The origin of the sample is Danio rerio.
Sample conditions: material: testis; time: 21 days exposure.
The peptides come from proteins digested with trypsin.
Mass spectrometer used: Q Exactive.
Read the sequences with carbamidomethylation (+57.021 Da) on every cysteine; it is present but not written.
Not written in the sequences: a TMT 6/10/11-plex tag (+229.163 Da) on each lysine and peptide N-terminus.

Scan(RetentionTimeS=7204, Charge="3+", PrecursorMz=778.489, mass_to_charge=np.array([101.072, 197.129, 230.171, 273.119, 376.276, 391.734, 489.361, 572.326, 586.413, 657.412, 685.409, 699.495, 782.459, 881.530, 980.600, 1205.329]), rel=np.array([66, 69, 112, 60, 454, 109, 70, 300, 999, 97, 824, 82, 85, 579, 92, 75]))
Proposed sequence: DLNLPVVGSQIVGLIPLK (confidence 99%)
Modifications: only the fixed ones
Formula: C103[13C]8H191N23[15N]2O28
Theoretical neutral mass: 2332.4499 Da
Share of listed intensity explained: 95%
Protein match: Formimidoyltransferase-cyclodeaminase (ftcd, A0A8M1PIL2)
Measured neutral mass: 2332.445 Da
Order not shown by the fragments: D1-N3, G8-L14
Assigned peaks:
y3 586.413
b4 685.409
b6 881.530
y1 376.276
b3 572.326
cleaved tag 230.171
a4 657.412
b7 980.600
b5 782.459
y4 699.495
y2 489.361
PV internal 197.129
Imm-Q 101.072
GSQ internal 273.119